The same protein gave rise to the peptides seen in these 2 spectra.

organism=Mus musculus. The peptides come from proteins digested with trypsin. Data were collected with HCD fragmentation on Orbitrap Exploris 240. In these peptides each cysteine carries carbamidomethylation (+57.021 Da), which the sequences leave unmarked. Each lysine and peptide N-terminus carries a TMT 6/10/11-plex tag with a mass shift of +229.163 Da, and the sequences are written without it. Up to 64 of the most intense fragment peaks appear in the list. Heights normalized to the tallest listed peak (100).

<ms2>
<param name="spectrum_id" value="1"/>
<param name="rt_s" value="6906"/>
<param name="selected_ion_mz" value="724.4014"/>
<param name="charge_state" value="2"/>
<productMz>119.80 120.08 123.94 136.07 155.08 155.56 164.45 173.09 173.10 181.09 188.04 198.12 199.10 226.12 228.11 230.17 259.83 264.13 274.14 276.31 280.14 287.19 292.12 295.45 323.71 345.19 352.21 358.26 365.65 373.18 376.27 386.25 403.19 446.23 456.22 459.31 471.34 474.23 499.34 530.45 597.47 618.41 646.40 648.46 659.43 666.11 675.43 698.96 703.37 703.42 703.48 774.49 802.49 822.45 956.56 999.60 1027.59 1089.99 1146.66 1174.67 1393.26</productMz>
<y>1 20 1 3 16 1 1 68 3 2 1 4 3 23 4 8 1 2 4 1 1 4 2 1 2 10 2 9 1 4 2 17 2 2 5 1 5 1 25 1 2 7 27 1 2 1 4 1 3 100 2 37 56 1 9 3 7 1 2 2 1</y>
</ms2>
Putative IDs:
1. GVLFGVPGAFTPG | 99%
Ion assignments: {"120.08": "immonium F", "155.08": "y2-H2O", "173.09": "y2", "181.09": "internal-TP-H2O", "199.10": "internal-TP", "226.12": "internal-PGA", "230.17": "cleaved tag", "274.14": "y3", "287.19": "b1", "358.26": "a2", "373.18": "internal-PGAF", "386.25": "b2", "403.19": "y4-H2O", "471.34": "a3", "474.23": "y5-H2O", "499.34": "b3", "618.41": "a4", "646.40": "b4", "675.43": "a5", "703.42": "b5", "774.49": "a6", "802.49": "b6", "956.56": "b8", "999.60": "a9", "1027.59": "b9", "1146.66": "a10", "1174.67": "b10"}

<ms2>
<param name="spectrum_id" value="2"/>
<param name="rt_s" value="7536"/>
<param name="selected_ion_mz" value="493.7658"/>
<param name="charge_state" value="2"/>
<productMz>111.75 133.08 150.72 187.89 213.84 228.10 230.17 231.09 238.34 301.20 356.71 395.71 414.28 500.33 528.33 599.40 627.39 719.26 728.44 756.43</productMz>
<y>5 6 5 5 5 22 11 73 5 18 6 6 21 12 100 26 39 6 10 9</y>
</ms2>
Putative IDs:
1. ALNVEPD | 98%
Ion assignments: {"230.17": "cleaved tag", "231.09": "y2", "301.20": "b1", "414.28": "b2", "500.33": "a3", "528.33": "b3", "599.40": "a4", "627.39": "b4", "728.44": "a5", "756.43": "b5"}

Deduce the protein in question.
Peroxiredoxin-5, mitochondrial (Prdx5, P99029).

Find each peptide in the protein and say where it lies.
GVLFGVPGAFTPG (83-95), ALNVEPD (188-194).

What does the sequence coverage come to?
Coverage = 20/210 residues = 10%.